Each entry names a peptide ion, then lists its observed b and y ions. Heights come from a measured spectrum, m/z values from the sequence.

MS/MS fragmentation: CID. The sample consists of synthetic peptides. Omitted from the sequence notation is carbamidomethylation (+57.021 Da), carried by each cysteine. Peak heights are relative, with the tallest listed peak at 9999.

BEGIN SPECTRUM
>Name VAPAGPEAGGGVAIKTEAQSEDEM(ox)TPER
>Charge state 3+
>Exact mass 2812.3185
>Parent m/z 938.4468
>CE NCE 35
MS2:
1060.99,3334 [y20++] 1209.56,9999 [y23++] 1238.07,8331 [y24++]
1273.59,1667 [y25++] 1322.11,5000 [y26++]
END SPECTRUM

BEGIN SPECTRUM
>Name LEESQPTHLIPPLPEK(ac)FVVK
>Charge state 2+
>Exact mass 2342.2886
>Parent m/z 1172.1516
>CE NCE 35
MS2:
662.42,200 [y5] 776.92,100 [b14++] 879.02,100 [y15++]
888.52,1100 [y7] 922.43,500 [b8] 986.57,200 [y17++]
1000.03,200 [b17++] 1001.60,200 [y8] 1035.51,1999 [b9]
1049.56,1100 [b18++] 1051.09,500 [y18++] 1098.66,700 [y9]
1099.10,300 [b19++] 1148.59,8100 [b10] 1195.71,9999 [y10]
1245.65,100 [b11] 1308.79,1300 [y11] 1421.88,500 [y12]
1455.78,800 [b13] 1558.94,300 [y13] 1681.88,100 [b15]
1757.04,500 [y15] 1851.99,100 [b16]
END SPECTRUM

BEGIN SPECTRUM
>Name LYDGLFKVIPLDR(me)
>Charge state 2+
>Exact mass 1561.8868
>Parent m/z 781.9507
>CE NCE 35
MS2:
277.15,200 [b2] 304.16,100 [y2] 363.73,100 [y6++]
392.18,300 [b3] 419.23,100 [b7++] 427.78,400 [y7++]
449.20,600 [b4] 501.31,500 [y8++] 514.30,6801 [y4]
557.85,200 [y9++] 562.29,700 [b5] 586.36,7099 [y10++]
627.38,7797 [y5] 630.37,100 [b11++] 643.88,3200 [y11++]
687.89,300 [b12++] 709.36,1500 [b6] 725.41,1300 [y12++]
726.45,9999 [y6] 837.45,900 [b7] 854.55,6201 [y7]
936.52,4199 [b8] 1001.61,7402 [y8] 1049.60,4199 [b9]
1114.70,400 [y9] 1171.72,400 [y10] 1259.74,200 [b11]
1286.75,500 [y11] 1374.77,2400 [b12]
END SPECTRUM

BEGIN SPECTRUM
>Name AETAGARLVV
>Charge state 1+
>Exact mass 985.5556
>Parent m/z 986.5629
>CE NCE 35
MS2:
430.19,100 [b5] 486.34,300 [y4] 501.23,200 [b6]
557.38,600 [y5] 614.40,400 [y6] 657.33,2800 [b7]
685.44,1200 [y7] 770.42,1200 [b8] 786.48,9999 [y8]
869.48,5800 [b9] 915.53,200 [y9]
END SPECTRUM

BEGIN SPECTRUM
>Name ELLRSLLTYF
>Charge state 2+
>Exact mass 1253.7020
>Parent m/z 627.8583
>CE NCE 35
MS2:
243.13,597 [b2] 329.15,6718 [y2] 356.22,149 [b3]
413.26,298 [b7++] 430.20,3581 [y3] 463.79,448 [b8++]
506.79,298 [y8++] 512.32,1194 [b4] 543.28,2685 [y4]
545.32,8061 [b9++] 563.34,1045 [y9++] 599.35,4477 [b5]
656.37,298 [y5] 712.44,3283 [b6] 743.40,597 [y6]
825.52,9252 [b7] 899.50,597 [y7] 926.57,9999 [b8]
1012.58,895 [y8] 1089.63,3134 [b9]
END SPECTRUM

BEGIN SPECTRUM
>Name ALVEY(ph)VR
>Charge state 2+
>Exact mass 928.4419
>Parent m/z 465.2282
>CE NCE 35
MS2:
175.12,100 [y1] 185.13,3200 [b2] 274.19,400 [y2]
284.20,1600 [b3] 373.17,9999 [y5++] 413.24,700 [b4]
429.71,600 [y6++] 517.22,1600 [y3] 646.26,6401 [y4]
656.27,200 [b5] 745.33,9501 [y5] 755.34,200 [b6]
END SPECTRUM

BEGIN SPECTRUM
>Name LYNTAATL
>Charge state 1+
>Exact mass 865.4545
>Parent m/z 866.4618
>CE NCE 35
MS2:
391.20,690 [b3] 476.27,1723 [y5] 492.25,1207 [b4]
563.28,5000 [b5] 590.31,862 [y6] 634.32,9999 [b6]
735.37,9481 [b7] 753.38,1034 [y7]
END SPECTRUM

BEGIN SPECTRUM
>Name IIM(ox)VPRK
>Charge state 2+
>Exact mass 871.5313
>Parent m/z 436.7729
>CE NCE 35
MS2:
147.11,100 [y1] 227.18,2400 [b2] 303.21,200 [y2]
323.69,4799 [y5++] 363.72,200 [b6++] 374.21,2600 [b3]
380.23,4799 [y6++] 400.27,3200 [y3] 473.28,400 [b4]
499.34,3701 [y4] 646.37,9999 [y5] 726.43,300 [b6]
759.45,300 [y6]
END SPECTRUM

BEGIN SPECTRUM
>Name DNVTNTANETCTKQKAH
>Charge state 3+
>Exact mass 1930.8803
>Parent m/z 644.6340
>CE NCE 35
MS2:
230.08,1100 [b2] 329.15,600 [b3] 430.19,300 [b4]
487.25,200 [y8++] 608.79,700 [y10++] 694.83,1300 [y12++]
751.85,3100 [y13++] 802.38,9999 [y14++] 851.91,3000 [y15++]
853.39,400 [b15++] 888.91,200 [b16++]
END SPECTRUM

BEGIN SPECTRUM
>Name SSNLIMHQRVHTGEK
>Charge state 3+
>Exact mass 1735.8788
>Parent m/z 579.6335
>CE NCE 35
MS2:
175.07,100 [b2] 289.11,600 [b3] 333.18,100 [y3]
402.20,1200 [b4] 413.73,300 [y7++] 434.22,400 [y4]
477.76,1300 [y8++] 515.28,800 [b5] 534.27,300 [b9++]
546.29,2199 [y9++] 571.28,2400 [y5] 611.81,7001 [y10++]
646.32,200 [b6] 652.34,400 [b11++] 668.35,9999 [y11++]
670.35,200 [y6] 724.89,4399 [y12++] 731.37,200 [b13++]
781.91,6699 [y13++] 783.38,500 [b7] 795.89,3200 [b14++]
825.43,800 [y14++] 826.45,100 [y7]
END SPECTRUM

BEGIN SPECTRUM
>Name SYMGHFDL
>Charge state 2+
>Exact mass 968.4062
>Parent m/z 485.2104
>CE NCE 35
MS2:
247.13,200 [y2] 251.10,3401 [b2] 360.16,500 [y6++]
382.14,500 [b3] 394.20,200 [y3] 419.66,900 [b7++]
439.16,200 [b4] 441.69,500 [y7++] 531.26,100 [y4]
576.22,200 [b5] 588.28,2800 [y5] 719.32,9999 [y6]
723.29,300 [b6] 838.32,1800 [b7]
END SPECTRUM

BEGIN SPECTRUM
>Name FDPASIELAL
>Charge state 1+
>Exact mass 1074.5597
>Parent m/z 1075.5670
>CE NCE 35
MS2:
631.31,600 [b6] 760.35,1200 [b7] 813.47,1200 [y8]
873.44,4899 [b8] 944.47,9999 [b9]
END SPECTRUM